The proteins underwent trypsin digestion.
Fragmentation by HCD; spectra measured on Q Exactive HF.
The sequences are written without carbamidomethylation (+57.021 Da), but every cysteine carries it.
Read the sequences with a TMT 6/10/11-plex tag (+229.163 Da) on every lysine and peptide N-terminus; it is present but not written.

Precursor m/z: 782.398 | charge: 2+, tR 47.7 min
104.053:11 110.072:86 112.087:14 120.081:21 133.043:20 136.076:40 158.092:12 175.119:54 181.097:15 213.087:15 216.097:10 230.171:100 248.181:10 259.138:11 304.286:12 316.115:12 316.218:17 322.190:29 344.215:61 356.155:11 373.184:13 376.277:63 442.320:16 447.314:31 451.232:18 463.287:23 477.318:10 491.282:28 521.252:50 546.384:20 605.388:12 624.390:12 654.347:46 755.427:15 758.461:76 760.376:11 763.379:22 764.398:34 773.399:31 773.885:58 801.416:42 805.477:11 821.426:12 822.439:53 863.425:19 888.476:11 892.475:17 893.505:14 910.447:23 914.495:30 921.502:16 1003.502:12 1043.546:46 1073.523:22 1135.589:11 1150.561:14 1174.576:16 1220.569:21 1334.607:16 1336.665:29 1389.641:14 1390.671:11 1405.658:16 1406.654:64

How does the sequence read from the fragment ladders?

The precursor at m/z 782.398, charge 2+, has a neutral mass of 1562.781 Da.

y series, reading in from the C-terminus, initial value water plus a proton (19.018):
y1 175.119: +156.101 = R
y? 521.252: +346.133 = a gap, left open
y? 763.379: +242.127 = a gap that may be E + L/I (this step gives no order)
y? 910.447: +147.068 = F
y? 1073.523: +163.076 = Y
From the last y ion to the intact peptide (MH+): 490.27 = a gap that may be F + N, after taking off the terminal +229.16 (this step gives no order)

Start at 1.007 (a proton) and follow the b series from the N-terminus:
b1 344.215: +343.208 = N with the terminal +229.16
b2 491.282: +147.067 = F
b3 654.347: +163.065 = Y
b4 801.416: +147.069 = F
b5 914.495: +113.079 = L/I
b6 1043.546: +129.051 = E
b7 1174.576: +131.030 = M
What is left from the last b ion to MH+ less water: 371.20 = a gap, left open

From b 1174.576, y 175.119 and the neutral mass: 215.10 = a gap that may be N + T, or Q + S (this step gives no order)

These singly charged ions give only part of the sequence: NFYFLEM(215.10 Da)R. L is written for L/I.

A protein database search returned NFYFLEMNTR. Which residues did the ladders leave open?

- NT: calculated 215.091, observed 215.10
The peptide's calculated mass is 1562.775 Da.

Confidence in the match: 99%
Identified fragments: 104.053: immonium M; 112.087: immonium R-NH3; 120.081: immonium F; 136.076: immonium Y; 158.092: y1-NH3; 175.119: y1; 216.097: int NT; 230.171: intact tag; 259.138: y2-NH3; 316.218: a1; 344.215: b1; 373.184: y3-NH3; 463.287: a2; 491.282: b2; 521.252: y4; 654.347: b3; 763.379: y6; 773.399: precursor-H2O++; 773.885: precursor-NH3++; 801.416: b4; 910.447: y7; 914.495: b5; 1043.546: b6; 1073.523: y8; 1174.576: b7; 1220.569: y9
Further peaks fit a co-eluting peptide: VLYCGVCSLPTEYCEYM[Oxidation]PDVAK (4+), giving 376.277: y1; 447.314: y2; 546.384: y3; 605.388: b3; 758.461: y5; 822.439: b5